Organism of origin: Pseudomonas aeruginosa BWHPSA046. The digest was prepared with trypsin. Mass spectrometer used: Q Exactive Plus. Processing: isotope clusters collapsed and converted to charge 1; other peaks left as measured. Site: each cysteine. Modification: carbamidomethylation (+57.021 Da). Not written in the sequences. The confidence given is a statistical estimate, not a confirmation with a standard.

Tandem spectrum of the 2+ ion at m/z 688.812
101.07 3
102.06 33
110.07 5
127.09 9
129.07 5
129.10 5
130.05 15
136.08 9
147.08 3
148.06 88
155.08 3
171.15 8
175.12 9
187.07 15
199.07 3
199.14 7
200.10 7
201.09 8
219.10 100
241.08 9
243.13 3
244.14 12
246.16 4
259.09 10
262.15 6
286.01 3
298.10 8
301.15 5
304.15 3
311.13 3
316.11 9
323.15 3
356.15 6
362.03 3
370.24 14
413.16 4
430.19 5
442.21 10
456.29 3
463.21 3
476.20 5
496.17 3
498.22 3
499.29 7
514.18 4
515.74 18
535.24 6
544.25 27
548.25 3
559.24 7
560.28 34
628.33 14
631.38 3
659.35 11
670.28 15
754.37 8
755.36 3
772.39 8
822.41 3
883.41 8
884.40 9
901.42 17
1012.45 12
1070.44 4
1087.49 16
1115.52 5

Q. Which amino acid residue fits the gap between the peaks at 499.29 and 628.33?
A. The spacing of 129.04 matches glutamate (E), whose residue mass is 129.04.

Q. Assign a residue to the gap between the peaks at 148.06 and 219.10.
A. Peak-to-peak difference 71.04; matches alanine (A), residue mass 71.04.

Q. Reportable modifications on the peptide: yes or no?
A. Yes, record carbamylation on K3.

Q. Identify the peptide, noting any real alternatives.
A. VVK[Carbamyl]EEGSEEGAAE (85%)

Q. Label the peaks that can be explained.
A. y1+ (148.06) | y2+ (219.10) | y5+ (476.20) | b2+ (199.14) | b3+ (370.24) | b4+ (499.29) | b5+ (628.33) | b7+ (772.39) | b8+ (901.42) | b9++ (515.74) | b10+ (1087.49) | b10++ (544.25) | y1-H2O+ (130.05) | y2-H2O+ (201.09) | b7-H2O+ (754.37) | b7-NH3+ (755.36) | b8-H2O+ (883.41) | b8-NH3+ (884.40) | b8-H2O++ (442.21) | b9-H2O+ (1012.45) | b10-NH3+ (1070.44) | b10-H2O++ (535.24) | a2+ (171.15) | internal-GA-CO (101.07) | internal-GA (129.07) | internal-EG (187.07) | internal-GAA (200.10) | internal-EE-H2O (241.08) | internal-EE (259.09) | internal-EEG-H2O (298.10) | internal-K[Carbamyl]E (301.15) | internal-EEG (316.11) | internal-K[Carbamyl]EE (430.19) | Imm-E (102.06)

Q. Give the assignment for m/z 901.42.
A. The peak at m/z 901.42 is the ion b8+, which here means the first 8 residues (VVKEEGSE), charge 1+.

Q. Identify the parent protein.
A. Large ribosomal subunit protein bL25 (rplY, Q9HVC4), residues 192 to 204.